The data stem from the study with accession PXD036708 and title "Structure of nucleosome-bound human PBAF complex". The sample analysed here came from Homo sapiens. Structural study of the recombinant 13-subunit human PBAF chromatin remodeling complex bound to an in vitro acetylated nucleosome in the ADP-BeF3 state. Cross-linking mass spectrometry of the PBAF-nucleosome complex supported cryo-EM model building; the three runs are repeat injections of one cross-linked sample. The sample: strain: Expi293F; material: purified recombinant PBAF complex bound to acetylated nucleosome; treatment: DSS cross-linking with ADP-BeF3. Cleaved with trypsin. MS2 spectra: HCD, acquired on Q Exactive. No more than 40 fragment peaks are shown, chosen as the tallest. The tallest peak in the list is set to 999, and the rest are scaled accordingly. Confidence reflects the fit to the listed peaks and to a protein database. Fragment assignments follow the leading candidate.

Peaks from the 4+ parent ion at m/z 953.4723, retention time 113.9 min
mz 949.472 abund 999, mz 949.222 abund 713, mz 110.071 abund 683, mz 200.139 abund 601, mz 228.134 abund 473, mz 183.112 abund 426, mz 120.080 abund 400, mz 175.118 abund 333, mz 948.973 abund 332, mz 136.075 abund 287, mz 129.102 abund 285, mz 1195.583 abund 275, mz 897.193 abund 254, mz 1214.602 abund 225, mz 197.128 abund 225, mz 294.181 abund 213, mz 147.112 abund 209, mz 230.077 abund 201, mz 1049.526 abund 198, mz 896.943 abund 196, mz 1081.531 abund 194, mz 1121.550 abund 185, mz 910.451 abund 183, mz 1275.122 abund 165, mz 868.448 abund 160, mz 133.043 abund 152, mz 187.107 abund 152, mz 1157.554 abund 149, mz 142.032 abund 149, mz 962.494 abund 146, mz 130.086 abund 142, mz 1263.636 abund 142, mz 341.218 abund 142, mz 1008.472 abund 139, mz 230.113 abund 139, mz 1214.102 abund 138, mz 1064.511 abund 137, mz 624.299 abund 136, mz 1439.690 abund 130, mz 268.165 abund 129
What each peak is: 147.11 y1 +K, 294.18 y2 +F, 910.45 y8, 1064.51 y18++, 1214.10 y21++ +SVL, 1263.64 y22++ +V, 1157.55 y31+++, 228.13 b2 +QV, 341.22 b3 +I, 129.10 y1-H2O, 130.09 y1-NH3, 624.30 b6-NH3, 200.14 a2, 948.97 prec-H2O++++, 949.22 prec-NH3++++, 187.11 VS internal, 230.08 N[Deamidated]N internal, 230.11 TQ internal, 110.07 imm(H), 120.08 imm(F), 133.04 imm(C(cam)), 949.47 prec-NH3++++ isotope, 1214.60 y21++ isotope
Best hit: QVIN[Deamidated]NAC[Carbamidomethyl]ATQAIVSVLLNC[Carbamidomethyl]THQDVHLGETLSEFK
P(correct): 30%
Also possible: QVINN[Deamidated]AC[Carbamidomethyl]ATQAIVSVLLNC[Carbamidomethyl]THQDVHLGETLSEFK (25%); anything else (45%)
Observed mass: 3809.860 Da